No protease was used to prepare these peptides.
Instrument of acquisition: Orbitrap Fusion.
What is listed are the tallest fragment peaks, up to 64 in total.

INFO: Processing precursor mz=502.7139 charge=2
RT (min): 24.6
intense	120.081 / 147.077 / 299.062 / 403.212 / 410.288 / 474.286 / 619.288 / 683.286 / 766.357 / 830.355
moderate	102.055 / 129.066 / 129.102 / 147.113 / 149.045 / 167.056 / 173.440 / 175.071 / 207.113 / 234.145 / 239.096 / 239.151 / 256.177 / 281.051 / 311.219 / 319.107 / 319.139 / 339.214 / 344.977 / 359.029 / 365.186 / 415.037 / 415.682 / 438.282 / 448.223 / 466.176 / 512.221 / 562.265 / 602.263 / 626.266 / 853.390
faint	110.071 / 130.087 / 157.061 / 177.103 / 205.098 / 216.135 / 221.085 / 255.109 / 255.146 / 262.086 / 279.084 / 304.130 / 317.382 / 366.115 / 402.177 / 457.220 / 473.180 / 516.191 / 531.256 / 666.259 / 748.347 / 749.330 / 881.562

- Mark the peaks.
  {"147.113": "y1 +K", "234.145": "y2 +S", "365.186": "y3 +M", "512.221": "y4 +M[Oxidation]", "626.266": "y5 +N", "683.286": "y6 +G", "830.355": "y7 +F", "415.682": "y7²⁺", "175.071": "b2 +SS", "129.102": "y1-H2O", "130.087": "y1-NH3", "216.135": "y2-H2O", "448.223": "y4-CH4SO", "562.265": "y5-CH4SO", "619.288": "y6-CH4SO", "666.259": "y6-NH3", "766.357": "y7-CH4SO", "853.390": "y8-CH4SO", "157.061": "b2-H2O", "304.130": "b3-H2O", "147.077": "a2", "319.107": "GNM[Oxidation] internal", "319.139": "FGN internal", "366.115": "M[Oxidation]MS internal", "466.176": "FGNM[Oxidation] internal", "120.081": "F immonium"}

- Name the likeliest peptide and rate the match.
  SSFGNM[Oxidation]MSK - high, 95%

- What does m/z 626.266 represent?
  The peak at m/z 626.266 comes from y5, that is, the last 5 residues (NMMSK), charge 1+.

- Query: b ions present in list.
  b2.